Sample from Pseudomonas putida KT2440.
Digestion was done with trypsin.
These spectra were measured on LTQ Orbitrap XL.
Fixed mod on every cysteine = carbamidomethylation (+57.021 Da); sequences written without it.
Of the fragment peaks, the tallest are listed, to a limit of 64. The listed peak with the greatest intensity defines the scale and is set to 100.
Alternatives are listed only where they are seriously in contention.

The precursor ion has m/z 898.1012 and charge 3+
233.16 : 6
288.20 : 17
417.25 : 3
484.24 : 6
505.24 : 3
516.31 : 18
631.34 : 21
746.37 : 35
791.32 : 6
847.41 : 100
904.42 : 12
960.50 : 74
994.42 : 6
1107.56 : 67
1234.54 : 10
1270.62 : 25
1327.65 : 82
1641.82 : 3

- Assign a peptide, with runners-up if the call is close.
  DFKNDGNLFGGSIGYFLTDDVELR
Est. probability: 99%

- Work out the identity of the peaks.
  288.20: y2, 417.25: y3, 505.24: b4, 516.31: y4, 631.34: y5, 746.37: y6, 791.32: b7, 847.41: y7, 904.42: b8, 960.50: y8, 1107.56: y9, 1234.54: b12-H2O, 1270.62: y10, 1327.65: y11, 1641.82: y15

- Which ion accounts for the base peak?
  Assignment for m/z 847.41: y7, i.e. the last 7 residues (TDDVELR), charge 1+.

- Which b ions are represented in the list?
  b4, b7 and b8.

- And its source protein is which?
  Outer membrane porin F (oprF, Q88L46), residues 46 to 69.